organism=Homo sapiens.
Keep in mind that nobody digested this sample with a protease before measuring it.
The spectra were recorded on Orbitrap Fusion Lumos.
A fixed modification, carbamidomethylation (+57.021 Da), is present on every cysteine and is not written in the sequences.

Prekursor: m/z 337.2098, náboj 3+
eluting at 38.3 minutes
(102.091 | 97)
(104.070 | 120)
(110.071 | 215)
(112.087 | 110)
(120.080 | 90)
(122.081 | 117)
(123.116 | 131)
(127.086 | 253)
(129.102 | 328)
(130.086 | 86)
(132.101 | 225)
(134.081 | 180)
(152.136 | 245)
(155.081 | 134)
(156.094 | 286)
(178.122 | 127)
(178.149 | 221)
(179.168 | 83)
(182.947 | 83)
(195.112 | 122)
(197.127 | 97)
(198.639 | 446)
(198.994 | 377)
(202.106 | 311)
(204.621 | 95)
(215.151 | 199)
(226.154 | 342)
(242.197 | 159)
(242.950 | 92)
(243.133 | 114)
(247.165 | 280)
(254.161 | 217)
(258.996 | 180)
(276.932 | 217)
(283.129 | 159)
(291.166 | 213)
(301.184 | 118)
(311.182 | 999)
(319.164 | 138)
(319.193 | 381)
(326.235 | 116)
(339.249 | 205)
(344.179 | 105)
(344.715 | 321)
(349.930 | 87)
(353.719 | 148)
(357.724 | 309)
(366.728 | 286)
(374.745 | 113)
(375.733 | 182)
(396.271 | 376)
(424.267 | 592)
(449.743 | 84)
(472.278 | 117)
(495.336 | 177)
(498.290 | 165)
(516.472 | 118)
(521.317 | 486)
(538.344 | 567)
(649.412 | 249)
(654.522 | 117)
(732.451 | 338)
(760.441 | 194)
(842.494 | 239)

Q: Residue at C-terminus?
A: The residue is leucine or isoleucine (L/I).

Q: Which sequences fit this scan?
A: {"GPRLPKTQL": "99%"}

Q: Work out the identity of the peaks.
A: 132.10 y1; 155.08 b2; 311.18 b3; 156.09 b3++; 424.27 b4; 521.32 b5; 649.41 b6; 375.73 b7++; 243.13 y2-NH3; 344.18 y3-NH3; 472.28 y4-NH3; 732.45 b7-H2O; 366.73 b7-H2O++; 127.09 a2; 396.27 a4; 495.34 internal RLPK; 112.09 immonium R-NH3

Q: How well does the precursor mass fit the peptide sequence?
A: m/z (calc) = 337.2099; error = -0.4 ppm.

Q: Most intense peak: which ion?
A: Peak m/z 311.182 -> b3: the first 3 residues (GPR), charge 1+.

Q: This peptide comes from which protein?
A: Unconventional myosin-VIIb (MYO7B, Q6PIF6), residues 1419 to 1427.